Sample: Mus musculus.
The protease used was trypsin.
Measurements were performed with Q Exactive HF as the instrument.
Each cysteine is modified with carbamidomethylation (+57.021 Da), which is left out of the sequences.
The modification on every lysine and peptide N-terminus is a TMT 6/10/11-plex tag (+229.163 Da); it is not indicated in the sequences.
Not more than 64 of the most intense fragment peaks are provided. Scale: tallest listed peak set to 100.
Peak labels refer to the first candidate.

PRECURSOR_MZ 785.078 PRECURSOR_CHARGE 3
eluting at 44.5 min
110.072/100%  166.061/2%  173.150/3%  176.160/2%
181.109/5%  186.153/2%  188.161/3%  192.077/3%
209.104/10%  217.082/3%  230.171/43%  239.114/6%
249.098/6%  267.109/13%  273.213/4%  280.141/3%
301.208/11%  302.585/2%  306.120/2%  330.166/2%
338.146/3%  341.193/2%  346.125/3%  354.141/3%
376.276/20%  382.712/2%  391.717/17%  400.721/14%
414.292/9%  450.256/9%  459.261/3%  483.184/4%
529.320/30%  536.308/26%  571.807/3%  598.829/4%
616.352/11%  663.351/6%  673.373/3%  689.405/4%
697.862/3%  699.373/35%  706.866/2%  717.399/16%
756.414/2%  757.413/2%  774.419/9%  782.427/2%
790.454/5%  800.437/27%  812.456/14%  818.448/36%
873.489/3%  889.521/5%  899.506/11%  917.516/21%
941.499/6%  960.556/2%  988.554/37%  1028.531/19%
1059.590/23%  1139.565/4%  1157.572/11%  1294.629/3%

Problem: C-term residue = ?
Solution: Lysine, written K.

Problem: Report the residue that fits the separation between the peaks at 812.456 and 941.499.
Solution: Observed 129.043, residue mass 129.043, matched to glutamate (E).

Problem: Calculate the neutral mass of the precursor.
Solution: The m/z less the proton mass (1.00728), all multiplied by 3, is 2352.212 Da.

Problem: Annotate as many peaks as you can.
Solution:
  110.072 imm(H)
  181.109 internal-AH-28
  209.104 internal-AH
  217.082 internal-ES
  230.171 tag ion
  239.114 internal-HE-28
  249.098 internal-HE-18
  267.109 internal-HE
  273.213 a1
  280.141 internal-AAH
  301.208 b1
  330.166 internal-SEI
  338.146 internal-AHE
  346.125 internal-ESE
  354.141 internal-HES
  376.276 y1
  414.292 b2
  483.184 internal-HESE
  529.320 b3
  536.308 y2
  598.829 b10(2+)
  616.352 b4
  663.351 b11(2+)
  689.405 a5
  697.862 b12-18(2+)
  699.373 y3
  706.866 b12(2+)
  717.399 b5
  790.454 a6
  800.437 b6-18
  812.456 y4
  818.448 b6
  889.521 a7
  899.506 b7-18
  917.516 b7
  941.499 y5
  960.556 a8
  988.554 b8
  1028.531 y6
  1059.590 b9
  1139.565 y7-18
  1157.572 y7
  1294.629 y8

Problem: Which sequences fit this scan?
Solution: ALDSTTVAAHESEIYCK [99%]